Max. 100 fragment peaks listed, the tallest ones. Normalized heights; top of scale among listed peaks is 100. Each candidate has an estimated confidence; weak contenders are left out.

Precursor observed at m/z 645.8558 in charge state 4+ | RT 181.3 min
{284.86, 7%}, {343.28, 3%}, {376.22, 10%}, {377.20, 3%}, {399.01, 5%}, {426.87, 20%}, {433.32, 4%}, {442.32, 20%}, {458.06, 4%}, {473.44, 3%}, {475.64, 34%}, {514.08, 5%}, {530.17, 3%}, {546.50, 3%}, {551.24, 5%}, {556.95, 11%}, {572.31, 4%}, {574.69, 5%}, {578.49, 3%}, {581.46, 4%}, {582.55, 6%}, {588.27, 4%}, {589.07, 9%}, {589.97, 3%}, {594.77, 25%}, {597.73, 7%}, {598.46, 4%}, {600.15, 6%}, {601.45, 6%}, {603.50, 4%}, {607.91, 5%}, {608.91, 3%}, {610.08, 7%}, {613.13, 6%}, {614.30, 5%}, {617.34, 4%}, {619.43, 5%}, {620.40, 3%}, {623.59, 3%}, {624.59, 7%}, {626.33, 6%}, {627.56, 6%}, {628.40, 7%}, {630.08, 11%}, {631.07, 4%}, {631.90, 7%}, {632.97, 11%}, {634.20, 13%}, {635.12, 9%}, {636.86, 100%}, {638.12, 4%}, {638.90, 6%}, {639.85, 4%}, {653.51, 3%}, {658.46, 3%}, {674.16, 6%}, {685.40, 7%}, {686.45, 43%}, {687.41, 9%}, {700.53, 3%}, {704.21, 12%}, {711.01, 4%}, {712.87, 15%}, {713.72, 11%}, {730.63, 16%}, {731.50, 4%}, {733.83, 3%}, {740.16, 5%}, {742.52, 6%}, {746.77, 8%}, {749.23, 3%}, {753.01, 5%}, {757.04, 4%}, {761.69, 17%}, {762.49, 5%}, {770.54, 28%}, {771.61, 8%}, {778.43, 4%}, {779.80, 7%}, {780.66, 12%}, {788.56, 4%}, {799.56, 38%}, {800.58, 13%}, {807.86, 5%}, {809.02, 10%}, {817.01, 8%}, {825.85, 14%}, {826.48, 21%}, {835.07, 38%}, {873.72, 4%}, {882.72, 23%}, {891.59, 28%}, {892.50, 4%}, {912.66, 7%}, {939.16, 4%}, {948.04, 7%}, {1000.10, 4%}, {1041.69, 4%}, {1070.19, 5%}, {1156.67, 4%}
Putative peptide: [+229.1629]-LVPFLLEDTENLDRNPGRPR
Conf.: 0.99
Modified residues: a TMT 6/10/11-plex tag on the N-terminus; Molecular formula: C111[13C]4H187N32[15N]O34; Theoretical neutral mass: 2579.4023 Da; Share of listed intensity explained: 35%; Cleavages seen: 8 of 19; Taxon: Rattus norvegicus; Residues the ladder does not order: P3-F4, T9-D13, R14-R20
Ion assignments:
- 343.28: b1
- 426.87: y7^2
- 442.32: b2
- 475.64: y12^3
- 556.95: y14^3
- 594.77: y15^3
- 686.45: b4
- 687.41: b4 13C
- 712.87: y12^2
- 770.54: y13^2 or b18^3
- 799.56: b5
- 800.58: b5 13C
- 835.07: y14^2
- 891.59: y15^2
- 912.66: b6
- 1041.69: b7
- 1156.67: b8

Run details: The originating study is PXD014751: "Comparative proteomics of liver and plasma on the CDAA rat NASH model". Origin (species): Rattus norvegicus. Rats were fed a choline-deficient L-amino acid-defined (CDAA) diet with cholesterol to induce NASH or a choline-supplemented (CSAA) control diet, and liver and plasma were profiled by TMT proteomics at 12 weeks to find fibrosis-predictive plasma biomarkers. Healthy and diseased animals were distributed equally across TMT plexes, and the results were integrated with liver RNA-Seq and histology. Sample details: strain: Han Wistar (RjHan:WI); time: 12 weeks on diet; diet: CDAA and CSAA animals mixed in one TMT plex. The sample was digested using trypsin. Fragmentation: CID; instrument: Orbitrap Fusion Lumos. Fragment tolerance: 0.5 m/z.